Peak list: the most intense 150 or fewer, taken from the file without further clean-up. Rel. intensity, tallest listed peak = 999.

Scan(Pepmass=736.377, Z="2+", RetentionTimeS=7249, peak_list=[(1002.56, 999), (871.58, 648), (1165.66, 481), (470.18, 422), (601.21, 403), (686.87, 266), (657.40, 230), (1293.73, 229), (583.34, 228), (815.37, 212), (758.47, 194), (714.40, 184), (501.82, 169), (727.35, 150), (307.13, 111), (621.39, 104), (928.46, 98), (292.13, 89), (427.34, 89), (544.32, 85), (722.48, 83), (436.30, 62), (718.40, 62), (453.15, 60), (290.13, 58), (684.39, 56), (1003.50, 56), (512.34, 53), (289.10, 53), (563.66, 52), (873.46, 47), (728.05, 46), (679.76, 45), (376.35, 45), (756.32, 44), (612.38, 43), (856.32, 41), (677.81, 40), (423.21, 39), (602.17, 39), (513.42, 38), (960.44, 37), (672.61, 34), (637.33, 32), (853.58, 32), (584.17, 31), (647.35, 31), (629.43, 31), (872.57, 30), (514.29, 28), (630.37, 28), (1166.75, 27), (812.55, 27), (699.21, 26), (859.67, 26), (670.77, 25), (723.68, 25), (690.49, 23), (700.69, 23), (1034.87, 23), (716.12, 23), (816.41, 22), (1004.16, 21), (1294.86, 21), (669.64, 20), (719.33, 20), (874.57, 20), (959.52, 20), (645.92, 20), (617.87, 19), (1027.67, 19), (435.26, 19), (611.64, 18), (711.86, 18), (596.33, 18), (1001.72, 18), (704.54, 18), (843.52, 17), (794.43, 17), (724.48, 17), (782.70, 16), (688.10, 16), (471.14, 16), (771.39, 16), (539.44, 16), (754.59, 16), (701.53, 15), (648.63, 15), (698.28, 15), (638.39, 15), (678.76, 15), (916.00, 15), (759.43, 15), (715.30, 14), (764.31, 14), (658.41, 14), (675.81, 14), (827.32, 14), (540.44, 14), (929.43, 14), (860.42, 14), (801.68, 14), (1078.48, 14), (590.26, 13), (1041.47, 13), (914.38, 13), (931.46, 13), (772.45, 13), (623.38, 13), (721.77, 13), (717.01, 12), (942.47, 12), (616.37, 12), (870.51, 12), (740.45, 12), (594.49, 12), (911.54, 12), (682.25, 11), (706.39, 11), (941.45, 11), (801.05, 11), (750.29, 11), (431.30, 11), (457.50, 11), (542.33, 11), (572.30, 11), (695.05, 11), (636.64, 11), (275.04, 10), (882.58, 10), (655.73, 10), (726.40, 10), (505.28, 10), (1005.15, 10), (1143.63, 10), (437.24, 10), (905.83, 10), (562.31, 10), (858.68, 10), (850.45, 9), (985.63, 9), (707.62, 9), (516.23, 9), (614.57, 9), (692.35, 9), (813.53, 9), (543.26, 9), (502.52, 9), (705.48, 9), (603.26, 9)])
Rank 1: (+229.16)-SNILTLMYQC(+57.02)
Assignment confidence: very strong
Also possible: none
Calculated mass: 1470.7414 Da; Bonds covered: 7 of 9; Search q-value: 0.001
Fragment matches: 290.13: y2-NH3, 307.13: y2, 453.15: y3-NH3, 470.18: y3, 471.14: y3 isotope, 544.32: b3, 601.21: y4, 602.17: y4 isotope, 629.43: a4, 657.40: b4, 658.41: b4 isotope, 714.40: y5, 715.30: y5 isotope, 727.35: precursor-H2O^2+, 758.47: b5, 759.43: b5 isotope, 815.37: y6, 816.41: y6 isotope, 853.58: b6-H2O, 871.58: b6, 872.57: b6 isotope, 928.46: y7, 929.43: y7 isotope, 1002.56: b7, 1003.50: b7 isotope, 1165.66: b8, 1166.75: b8 isotope, 1293.73: b9, 1294.86: b9 isotope

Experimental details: Taxonomy: Homo sapiens. Digestion enzyme: trypsin. Spectra from Orbitrap Fusion Lumos, fragmentation method CID. Fragments were measured at unit resolution, so match them within 0.5 m/z.